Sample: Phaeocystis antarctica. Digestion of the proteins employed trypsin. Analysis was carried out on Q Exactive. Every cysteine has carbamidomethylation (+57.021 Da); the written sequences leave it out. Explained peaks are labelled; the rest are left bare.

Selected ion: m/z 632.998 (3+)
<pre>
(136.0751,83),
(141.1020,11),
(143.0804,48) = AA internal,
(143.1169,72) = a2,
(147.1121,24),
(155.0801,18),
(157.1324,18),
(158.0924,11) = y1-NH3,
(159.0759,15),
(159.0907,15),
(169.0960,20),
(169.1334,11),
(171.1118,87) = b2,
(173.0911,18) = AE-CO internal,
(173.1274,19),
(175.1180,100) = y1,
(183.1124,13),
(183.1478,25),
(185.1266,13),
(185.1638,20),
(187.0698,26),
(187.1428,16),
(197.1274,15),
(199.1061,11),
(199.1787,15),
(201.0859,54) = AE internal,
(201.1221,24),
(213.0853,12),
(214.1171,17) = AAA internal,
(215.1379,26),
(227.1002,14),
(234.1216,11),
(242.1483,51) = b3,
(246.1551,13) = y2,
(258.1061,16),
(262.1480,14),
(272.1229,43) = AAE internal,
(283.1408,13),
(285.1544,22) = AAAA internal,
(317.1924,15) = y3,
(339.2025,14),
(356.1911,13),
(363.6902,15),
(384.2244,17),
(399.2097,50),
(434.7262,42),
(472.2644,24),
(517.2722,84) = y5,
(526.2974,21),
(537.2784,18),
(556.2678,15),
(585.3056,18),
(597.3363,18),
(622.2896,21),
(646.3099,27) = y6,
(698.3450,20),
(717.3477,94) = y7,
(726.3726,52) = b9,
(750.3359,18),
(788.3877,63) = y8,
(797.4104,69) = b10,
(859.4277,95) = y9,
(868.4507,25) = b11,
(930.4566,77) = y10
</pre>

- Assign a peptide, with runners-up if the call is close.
  VAAEAAAAAAAVAAAAEAEAAR (near certain)

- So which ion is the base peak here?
  mz=175.1180; ion=y1; description=the last residue (R), charge 1+

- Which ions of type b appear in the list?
  b2, b3, b9, b10 and b11.